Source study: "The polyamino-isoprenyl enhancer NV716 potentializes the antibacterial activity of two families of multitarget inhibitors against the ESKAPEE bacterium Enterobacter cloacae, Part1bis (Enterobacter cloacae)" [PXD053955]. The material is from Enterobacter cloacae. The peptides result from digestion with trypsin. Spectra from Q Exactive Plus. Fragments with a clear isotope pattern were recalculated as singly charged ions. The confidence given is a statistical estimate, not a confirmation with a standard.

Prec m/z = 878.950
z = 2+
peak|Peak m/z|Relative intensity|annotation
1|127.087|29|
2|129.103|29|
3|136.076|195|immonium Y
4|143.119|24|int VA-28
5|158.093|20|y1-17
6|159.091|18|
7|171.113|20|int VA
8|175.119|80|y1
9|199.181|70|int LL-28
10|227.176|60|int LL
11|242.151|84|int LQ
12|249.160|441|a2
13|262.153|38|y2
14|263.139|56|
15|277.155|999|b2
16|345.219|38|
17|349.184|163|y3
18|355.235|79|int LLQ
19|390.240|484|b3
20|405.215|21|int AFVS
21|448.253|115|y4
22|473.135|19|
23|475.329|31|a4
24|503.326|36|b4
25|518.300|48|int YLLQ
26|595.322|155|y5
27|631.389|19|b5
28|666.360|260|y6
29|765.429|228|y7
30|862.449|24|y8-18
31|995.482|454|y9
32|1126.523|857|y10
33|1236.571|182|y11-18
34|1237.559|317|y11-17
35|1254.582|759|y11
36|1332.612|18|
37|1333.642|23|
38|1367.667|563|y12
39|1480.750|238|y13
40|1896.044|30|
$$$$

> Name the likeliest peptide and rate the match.
1. IYLLQMDDVAFVSSR, very strong